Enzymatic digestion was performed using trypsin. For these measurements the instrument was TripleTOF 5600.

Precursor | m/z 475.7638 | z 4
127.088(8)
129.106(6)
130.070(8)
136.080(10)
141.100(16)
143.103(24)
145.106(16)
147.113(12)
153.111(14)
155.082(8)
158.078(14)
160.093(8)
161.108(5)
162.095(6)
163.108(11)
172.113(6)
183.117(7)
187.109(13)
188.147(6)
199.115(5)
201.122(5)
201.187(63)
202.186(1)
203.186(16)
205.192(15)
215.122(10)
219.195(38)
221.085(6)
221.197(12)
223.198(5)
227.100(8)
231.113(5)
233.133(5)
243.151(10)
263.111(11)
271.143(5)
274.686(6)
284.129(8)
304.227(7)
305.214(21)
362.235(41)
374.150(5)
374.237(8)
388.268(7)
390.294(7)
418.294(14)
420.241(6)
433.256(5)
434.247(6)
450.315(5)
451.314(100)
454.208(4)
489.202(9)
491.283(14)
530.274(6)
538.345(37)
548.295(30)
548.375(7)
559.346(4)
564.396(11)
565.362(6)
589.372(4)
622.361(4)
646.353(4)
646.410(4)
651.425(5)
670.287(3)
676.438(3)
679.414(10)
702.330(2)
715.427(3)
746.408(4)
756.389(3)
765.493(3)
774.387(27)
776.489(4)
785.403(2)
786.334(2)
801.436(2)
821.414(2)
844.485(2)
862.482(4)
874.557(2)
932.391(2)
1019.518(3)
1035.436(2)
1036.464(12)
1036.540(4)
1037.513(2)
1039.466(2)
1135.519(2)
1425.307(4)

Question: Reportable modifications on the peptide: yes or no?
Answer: Yes, it carries an iTRAQ 8-plex tag on the N-terminus and an iTRAQ 8-plex tag on K12.

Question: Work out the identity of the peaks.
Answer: y1 +K[iTRAQ8plex] 451.314; y2 +S 538.345; y3 +L 651.425; b1 +[iTRAQ8plex]-G 362.235; b3 +EG 548.295; b5 +PE 774.387; y4-H2O 2+ 374.237

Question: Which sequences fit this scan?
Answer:
#1 [iTRAQ8plex]-GEGPEFDVNLSK[iTRAQ8plex] | 99%

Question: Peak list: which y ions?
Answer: y1, y2 and y3.